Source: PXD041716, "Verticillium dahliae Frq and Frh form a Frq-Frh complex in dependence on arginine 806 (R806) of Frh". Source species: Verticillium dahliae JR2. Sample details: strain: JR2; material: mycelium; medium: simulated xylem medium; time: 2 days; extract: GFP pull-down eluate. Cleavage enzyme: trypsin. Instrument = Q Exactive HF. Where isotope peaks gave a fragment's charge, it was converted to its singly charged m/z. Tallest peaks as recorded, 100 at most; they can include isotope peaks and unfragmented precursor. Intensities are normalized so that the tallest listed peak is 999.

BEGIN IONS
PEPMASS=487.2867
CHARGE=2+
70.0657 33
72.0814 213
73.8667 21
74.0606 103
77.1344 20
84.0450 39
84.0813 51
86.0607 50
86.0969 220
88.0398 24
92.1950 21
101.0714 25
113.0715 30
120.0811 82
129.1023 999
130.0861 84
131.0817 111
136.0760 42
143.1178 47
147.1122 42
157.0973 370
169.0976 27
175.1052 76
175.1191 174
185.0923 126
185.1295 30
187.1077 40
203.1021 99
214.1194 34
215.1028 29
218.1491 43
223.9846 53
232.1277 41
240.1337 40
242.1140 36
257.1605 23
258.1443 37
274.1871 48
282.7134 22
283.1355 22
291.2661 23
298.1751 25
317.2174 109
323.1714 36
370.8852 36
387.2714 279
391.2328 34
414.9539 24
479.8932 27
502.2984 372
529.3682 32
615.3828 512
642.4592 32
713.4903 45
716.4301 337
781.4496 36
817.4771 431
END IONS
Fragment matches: a2 = 129.1023; y5 = 615.3828; y7 = 817.4771; y4 = 502.2984; b2 = 157.0973; y6 = 716.4301; y3 = 387.2714; immonium L/I = 86.0969; immonium V = 72.0814; y1 = 175.1191; internal-TT-H2O = 185.0923; immonium T = 74.0606; internal-TT = 203.1021; y2 = 274.1871; b3-H2O = 240.1337; b3 = 258.1443; b8-H2O = 781.4496; immonium D = 88.0398; y2-NH3 = 257.1605
Possible sequences:
#1 GVTTLDIVR | 99%
Modified residues: none | Elemental formula: C42H76N12O14 | Calculated monoisotopic mass: 972.5604 Da | Mass error: -1.6 ppm | Backbone bonds with an ion: 7 of 8 | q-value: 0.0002 | Cleavage: one end was not made by the enzyme